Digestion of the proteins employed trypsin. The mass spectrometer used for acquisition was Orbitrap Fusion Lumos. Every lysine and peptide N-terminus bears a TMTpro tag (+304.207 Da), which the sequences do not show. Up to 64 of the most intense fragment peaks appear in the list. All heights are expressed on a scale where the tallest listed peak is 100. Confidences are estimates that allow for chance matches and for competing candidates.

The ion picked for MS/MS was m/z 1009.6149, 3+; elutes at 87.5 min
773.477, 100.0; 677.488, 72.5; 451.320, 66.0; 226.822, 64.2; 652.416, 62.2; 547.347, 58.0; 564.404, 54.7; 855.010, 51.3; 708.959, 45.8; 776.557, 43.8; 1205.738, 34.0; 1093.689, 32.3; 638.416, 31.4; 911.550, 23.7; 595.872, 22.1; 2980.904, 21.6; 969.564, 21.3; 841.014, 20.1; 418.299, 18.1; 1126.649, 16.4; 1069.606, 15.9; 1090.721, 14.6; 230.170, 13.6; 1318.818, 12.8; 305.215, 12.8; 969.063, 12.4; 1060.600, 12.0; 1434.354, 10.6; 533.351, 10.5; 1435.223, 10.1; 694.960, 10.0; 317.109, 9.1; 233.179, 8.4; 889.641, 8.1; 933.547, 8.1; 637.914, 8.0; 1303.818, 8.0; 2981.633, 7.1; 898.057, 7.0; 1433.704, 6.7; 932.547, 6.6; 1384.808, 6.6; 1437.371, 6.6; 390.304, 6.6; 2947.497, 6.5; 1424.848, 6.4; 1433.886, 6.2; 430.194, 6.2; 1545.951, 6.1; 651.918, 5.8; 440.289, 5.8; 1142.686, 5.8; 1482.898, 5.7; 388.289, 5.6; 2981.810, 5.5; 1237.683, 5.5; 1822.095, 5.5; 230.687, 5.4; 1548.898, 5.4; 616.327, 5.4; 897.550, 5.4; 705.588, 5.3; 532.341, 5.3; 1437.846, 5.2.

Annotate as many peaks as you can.
451.32 y1; 564.40 y2; 677.49 y3; 776.56 y4; 889.64 y5; 1090.72 y7; 1205.74 y8; 1318.82 y9; 418.30 b1; 532.34 b2; 1093.69 b4; 547.35 b4 2+; 595.87 b5 2+; 1303.82 b6; 652.42 b6 2+; 708.96 b7 2+; 1545.95 b8; 773.48 b8 2+; 855.01 b9 2+; 1822.10 b10; 911.55 b10 2+; 969.06 b11 2+; 1069.61 b13 2+; 1060.60 b13-H2O 2+; 390.30 a1; 317.11 internal N[Deamidated]SN; 430.19 internal LN[Deamidated]SN; 440.29 internal NIVL; 305.22 whole tag; 969.56 b11 2+ iso1

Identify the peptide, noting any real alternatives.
{"LNKEPIIEYLN[Deamidated]SNIVLLK": "99%"}